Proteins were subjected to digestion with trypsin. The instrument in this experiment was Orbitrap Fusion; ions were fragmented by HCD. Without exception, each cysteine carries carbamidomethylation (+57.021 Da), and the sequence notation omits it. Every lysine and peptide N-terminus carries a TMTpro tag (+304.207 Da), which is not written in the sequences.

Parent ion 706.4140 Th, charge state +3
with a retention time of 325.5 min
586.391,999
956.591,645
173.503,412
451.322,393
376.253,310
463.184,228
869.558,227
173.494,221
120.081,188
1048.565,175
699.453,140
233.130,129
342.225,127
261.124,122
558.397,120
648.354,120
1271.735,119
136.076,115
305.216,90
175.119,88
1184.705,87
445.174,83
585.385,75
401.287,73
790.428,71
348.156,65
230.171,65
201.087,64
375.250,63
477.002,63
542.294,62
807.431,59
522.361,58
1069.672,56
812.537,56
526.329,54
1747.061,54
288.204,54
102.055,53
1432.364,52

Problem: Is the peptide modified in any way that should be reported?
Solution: Nope.

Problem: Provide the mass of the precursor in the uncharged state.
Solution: Neutral mass = 3 × (m/z − 1.00728) = 2116.220 Da.

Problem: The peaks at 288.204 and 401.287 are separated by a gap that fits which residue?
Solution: Gap: 113.083 | Match: leucine or isoleucine (L/I) | Residue mass: 113.084

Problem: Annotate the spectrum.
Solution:
136.08: Imm-Y
175.12: y1
233.13: int(PY-CO)
261.12: int(PY)
288.20: y2
305.22: cleaved tag
348.16: int(PYS)
376.25: b1
401.29: y3
463.18: int(PYSD)
558.40: a3
586.39: b3
699.45: y6
812.54: y7
869.56: y8
956.59: y9
1048.57: b7
1069.67: y10
1184.71: y11
1271.74: y12

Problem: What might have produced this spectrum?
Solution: APLPYSDISGLNALLLR
P(correct): 0.99

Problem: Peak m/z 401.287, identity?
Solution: Ion: y3. m/z: 401.287. Corresponds to the last 3 residues (LLR), charge 1+.

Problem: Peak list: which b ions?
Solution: b1, b3 and b7.

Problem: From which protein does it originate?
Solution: GPI-anchor transamidase component PIGS (Pigs, Q6PD26), residues 44 to 60.

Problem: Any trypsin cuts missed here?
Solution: No site was missed.